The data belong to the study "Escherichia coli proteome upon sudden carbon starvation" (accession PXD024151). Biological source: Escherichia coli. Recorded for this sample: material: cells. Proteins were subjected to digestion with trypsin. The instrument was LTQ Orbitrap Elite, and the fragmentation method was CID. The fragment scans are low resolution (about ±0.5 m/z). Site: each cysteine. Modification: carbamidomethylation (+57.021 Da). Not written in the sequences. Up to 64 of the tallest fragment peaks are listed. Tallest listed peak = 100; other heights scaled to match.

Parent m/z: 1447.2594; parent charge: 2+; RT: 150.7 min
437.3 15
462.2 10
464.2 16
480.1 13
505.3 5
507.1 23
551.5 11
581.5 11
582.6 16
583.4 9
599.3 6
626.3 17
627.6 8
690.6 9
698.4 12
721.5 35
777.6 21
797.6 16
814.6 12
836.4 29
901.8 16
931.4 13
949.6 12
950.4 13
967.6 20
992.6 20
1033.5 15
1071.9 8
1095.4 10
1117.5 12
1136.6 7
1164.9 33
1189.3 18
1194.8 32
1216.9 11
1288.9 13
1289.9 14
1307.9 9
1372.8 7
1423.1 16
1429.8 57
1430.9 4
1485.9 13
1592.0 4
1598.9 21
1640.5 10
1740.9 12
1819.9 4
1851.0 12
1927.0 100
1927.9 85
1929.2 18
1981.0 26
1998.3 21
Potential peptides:
* AATEGTIPLIPGISTVSELM(+15.99)LGMDYGLK [tentative, 55%]
Measured neutral mass: 2892.504 Da
Annotation: {"y12": 1372.8, "y18": 1927.0, "b10": 967.6, "b15": 1423.1, "b19": 1851.0, "b20 +M(+15.99)": 1998.3, "b7-H2O": 626.3, "b9-H2O": 836.4, "b10-H2O": 949.6, "b13-H2O": 1216.9, "b17-NH3": 1592.0, "y18 13C": 1927.9}